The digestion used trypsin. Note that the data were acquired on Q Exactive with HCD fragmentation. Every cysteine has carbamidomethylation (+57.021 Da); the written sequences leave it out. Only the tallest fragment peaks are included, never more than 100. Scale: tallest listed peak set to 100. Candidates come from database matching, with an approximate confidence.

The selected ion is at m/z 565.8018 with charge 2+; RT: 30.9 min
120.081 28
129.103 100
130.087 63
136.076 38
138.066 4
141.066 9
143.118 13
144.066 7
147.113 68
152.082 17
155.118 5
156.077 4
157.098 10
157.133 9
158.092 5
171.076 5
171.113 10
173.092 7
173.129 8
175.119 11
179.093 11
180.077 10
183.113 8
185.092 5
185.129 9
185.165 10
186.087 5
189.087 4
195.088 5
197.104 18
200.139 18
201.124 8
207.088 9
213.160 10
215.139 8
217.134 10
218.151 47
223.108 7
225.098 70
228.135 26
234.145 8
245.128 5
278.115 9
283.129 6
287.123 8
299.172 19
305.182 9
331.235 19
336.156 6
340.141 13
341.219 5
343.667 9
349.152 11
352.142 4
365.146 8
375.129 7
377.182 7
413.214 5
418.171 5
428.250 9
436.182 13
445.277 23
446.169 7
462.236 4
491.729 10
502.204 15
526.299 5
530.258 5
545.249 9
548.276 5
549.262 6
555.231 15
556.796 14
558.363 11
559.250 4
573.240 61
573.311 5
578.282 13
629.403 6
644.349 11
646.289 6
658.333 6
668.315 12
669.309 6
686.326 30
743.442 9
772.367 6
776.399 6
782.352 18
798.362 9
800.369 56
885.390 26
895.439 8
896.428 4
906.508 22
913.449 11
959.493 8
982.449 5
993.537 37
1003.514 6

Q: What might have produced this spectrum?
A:
* HSYNALNLAK | 99%

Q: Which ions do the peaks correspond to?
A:
147.113,y1
218.151,y2
331.235,y3
445.277,y4
558.363,y5
629.403,y6
743.442,y7
906.508,y8
993.537,y9
225.098,b2
502.204,b4
573.240,b5
287.123,b5^2
686.326,b6
343.667,b6^2
800.369,b7
913.449,b8
129.103,y1-H2O
130.087,y1-NH3
200.139,y2-H2O
201.124,y2-NH3
428.250,y4-NH3
207.088,b2-H2O
555.231,b5-H2O
668.315,b6-H2O
782.352,b7-H2O
895.439,b8-H2O
896.428,b8-NH3
197.104,a2
545.249,a5
658.333,a6
556.796,precursor-H2O^2
157.133,internal-AL-CO
158.092,internal-NA-CO
185.129,internal-AL
186.087,internal-NA
228.135,internal-LN
278.115,internal-YN
299.172,internal-NAL
341.219,internal-LNL
349.152,internal-YNA
365.146,internal-SYN
413.214,internal-NALN
436.182,internal-SYNA
462.236,internal-YNAL
136.076,imm Y

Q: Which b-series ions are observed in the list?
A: b2, b4, b5, b6, b7 and b8.

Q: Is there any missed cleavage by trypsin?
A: No missed sites.

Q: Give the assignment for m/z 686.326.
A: m/z 686.326 is b6: the first 6 residues (HSYNAL), charge 1+.

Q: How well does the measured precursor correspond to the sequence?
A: Calc. m/z 565.8013, error +0.9 ppm.